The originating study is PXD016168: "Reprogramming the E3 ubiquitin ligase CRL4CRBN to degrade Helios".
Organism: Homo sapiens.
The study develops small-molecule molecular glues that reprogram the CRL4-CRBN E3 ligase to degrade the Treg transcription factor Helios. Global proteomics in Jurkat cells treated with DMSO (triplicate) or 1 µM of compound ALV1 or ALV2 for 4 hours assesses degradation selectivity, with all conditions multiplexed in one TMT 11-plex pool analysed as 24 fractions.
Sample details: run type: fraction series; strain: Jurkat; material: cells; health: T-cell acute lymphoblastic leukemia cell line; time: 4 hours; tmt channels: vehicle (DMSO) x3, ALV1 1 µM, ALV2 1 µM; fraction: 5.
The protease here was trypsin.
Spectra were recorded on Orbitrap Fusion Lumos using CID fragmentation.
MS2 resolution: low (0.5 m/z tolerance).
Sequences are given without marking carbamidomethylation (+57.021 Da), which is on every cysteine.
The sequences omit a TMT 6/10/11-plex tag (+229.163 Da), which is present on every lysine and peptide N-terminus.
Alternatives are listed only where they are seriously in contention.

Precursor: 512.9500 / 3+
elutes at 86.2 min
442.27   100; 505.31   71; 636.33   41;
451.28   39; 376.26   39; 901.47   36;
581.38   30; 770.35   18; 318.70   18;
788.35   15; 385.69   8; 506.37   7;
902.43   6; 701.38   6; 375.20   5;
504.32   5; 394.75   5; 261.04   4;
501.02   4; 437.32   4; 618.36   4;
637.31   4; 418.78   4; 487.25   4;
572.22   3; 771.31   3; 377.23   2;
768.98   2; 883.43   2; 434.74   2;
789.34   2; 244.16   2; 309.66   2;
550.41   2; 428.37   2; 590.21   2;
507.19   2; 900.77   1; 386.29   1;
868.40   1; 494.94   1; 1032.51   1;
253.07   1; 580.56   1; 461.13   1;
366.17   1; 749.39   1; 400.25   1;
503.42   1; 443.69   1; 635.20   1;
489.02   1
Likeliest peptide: QDVESLMEK, 0.99
Formula: C60[13C]8H115N13[15N]2O22S
Calculated monoisotopic mass: 1535.8271 Da
Precursor mass error: +0.7 ppm
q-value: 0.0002
Protein's organism: Homo sapiens
Observed mass: 1535.828 Da
Peak annotations: 318.70 = y3++, 375.20 = y4++, 376.26 = y1+, 377.23 = y1+ 13C, 385.69 = b5-H2O++, 394.75 = b5++, 418.78 = y5++, 442.27 = b6-H2O++, 451.28 = b6++, 487.25 = y2-H2O+, 505.31 = y2+, 506.37 = y2+ 13C, 581.38 = b8++, 618.36 = y3-H2O+, 636.33 = y3+, 637.31 = y3+ 13C, 701.38 = b4+, 749.39 = y4+, 770.35 = b5-H2O+, 771.31 = b5-H2O+ 13C, 788.35 = b5+, 789.34 = b5+ 13C, 883.43 = b6-H2O+, 901.47 = b6+, 902.43 = b6+ 13C, 1032.51 = b7+